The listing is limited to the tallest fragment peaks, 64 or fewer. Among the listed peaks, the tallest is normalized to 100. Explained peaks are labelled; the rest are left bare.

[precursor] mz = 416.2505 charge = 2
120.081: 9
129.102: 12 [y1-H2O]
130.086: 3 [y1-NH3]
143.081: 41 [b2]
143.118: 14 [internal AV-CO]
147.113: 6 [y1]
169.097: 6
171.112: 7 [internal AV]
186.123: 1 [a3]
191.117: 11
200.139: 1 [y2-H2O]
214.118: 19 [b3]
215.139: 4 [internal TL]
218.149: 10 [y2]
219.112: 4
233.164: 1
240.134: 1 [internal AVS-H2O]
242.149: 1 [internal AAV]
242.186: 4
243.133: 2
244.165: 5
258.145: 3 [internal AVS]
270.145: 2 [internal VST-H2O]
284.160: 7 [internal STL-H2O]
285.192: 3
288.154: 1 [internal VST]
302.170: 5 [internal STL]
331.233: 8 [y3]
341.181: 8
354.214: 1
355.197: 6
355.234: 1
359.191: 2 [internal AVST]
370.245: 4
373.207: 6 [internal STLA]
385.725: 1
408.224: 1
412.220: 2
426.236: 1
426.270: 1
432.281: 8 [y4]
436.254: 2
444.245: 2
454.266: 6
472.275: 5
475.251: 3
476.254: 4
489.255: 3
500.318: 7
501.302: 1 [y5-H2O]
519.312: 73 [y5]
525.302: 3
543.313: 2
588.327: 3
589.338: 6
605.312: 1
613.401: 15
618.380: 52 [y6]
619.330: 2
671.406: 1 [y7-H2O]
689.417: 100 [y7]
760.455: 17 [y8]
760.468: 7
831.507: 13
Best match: AAAVSTLAK
Confidence: very high
Competing matches: nothing close
Formula: C36H66N10O12; Monoisotopic mass: 830.4862 Da; Error: +0.3 ppm; Bond coverage: 8 of 8; From protein: Coatomer subunit gamma (At4g34450, Q0WW26); Protein positions: 494-502; Measured neutral mass: 830.486 Da; Residues the ladder does not order: none

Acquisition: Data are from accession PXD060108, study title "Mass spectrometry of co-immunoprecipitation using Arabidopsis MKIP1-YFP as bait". organism=Arabidopsis thaliana. Experimental condition: strain: Col-0; extract: anti-YFP co-immunoprecipitate. Digestion of the proteins employed trypsin. Instrument for these spectra: Q Exactive. Processing: isotope clusters collapsed and converted to charge 1; other peaks left as measured.